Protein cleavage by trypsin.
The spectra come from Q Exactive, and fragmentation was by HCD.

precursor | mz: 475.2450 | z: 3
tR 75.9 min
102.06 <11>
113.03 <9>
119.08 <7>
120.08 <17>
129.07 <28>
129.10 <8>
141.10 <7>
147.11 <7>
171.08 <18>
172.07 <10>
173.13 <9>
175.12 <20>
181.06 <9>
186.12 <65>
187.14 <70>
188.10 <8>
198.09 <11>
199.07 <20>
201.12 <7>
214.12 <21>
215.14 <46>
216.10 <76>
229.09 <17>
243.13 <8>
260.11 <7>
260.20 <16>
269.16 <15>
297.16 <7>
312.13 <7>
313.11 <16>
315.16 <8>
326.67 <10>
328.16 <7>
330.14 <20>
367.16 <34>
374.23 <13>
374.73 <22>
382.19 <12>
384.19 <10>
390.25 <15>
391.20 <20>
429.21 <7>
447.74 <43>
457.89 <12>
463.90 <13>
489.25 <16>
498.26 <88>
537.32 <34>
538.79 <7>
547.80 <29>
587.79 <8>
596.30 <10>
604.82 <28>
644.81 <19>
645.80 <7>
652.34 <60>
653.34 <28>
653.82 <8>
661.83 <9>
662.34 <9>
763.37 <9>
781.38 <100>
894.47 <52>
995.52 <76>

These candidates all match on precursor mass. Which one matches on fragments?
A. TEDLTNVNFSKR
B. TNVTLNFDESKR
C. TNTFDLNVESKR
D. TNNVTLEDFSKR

D, which is TNNVTLEDFSKR.

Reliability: 0.99
Explained peaks: 781.38 y(6)+ | 498.26 y(8)++ | 216.10 b(2)+ | 995.52 y(8)+ | 187.14 int. TL-CO | 186.12 int. NV-CO | 652.34 y(5)+ | 894.47 y(7)+ | 215.14 int. TL | 447.74 y(7)++ | 537.32 y(4)+ | 547.80 y(9)++ | 604.82 y(10)++ | 214.12 int. NV | 199.07 b(2)-NH3+ | 175.12 y(1)+ | 391.20 y(6)++ | 330.14 b(3)+ | 120.08 F immonium | 229.09 int. NN | 489.25 y(8)-H2O++ | 313.11 b(3)-NH3+ | 390.25 y(3)+ | 269.16 y(4)++ | 382.19 y(6)-H2O++ | 198.09 b(2)-H2O+ | 102.06 E immonium | 596.30 y(10)-NH3++ | 326.67 y(5)++ | 173.13 int. VT-CO | 662.34 y(11)++ isotope | 763.37 y(6)-H2O+ | 661.83 y(11)++ | 188.10 a(2)+ | 243.13 int. LE | 315.16 int. NVT | 297.16 int. NVT-H2O | 429.21 b(4)+ | 328.16 int. NNV | 201.12 int. VT | 538.79 y(9)-H2O++ | 312.13 b(3)-H2O+